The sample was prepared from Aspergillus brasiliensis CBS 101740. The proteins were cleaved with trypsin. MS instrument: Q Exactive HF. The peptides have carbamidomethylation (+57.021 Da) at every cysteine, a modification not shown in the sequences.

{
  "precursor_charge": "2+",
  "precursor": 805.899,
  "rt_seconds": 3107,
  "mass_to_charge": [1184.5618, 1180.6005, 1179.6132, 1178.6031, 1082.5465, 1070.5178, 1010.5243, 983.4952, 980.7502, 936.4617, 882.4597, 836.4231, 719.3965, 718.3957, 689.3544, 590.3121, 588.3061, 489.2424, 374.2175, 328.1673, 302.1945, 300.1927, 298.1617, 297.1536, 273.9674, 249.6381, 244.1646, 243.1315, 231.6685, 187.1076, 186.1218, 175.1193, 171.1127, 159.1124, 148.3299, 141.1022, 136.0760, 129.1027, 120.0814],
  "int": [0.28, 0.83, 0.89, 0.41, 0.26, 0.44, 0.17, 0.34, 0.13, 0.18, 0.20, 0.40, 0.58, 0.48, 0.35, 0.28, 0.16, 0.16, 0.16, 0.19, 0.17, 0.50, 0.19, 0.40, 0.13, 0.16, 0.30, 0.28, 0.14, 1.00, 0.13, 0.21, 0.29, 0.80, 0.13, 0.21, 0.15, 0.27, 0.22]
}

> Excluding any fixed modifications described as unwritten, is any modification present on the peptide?
The answer is no.

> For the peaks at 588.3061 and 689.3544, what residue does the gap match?
Subtraction gives 101.0483, which matches the residue mass of threonine (T) (101.0477).

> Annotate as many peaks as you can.
  120.08 imm. F
  171.11 b2
  175.12 y1
  374.22 y3
  489.24 y4
  588.31 y5
  689.35 y6
  836.42 y7
  983.50 y8
  1070.52 y9
  1184.56 y10

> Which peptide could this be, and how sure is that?
VAAGGANSFFTVDAQR, probability 99%

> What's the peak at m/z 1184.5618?
mz=1184.5618; ion=y10; description=the last 10 residues (NSFFTVDAQR), charge 1+

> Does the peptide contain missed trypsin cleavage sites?
No missed sites.

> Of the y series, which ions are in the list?
y1, y3, y4, y5, y6, y7, y8, y9 and y10.

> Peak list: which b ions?
b2.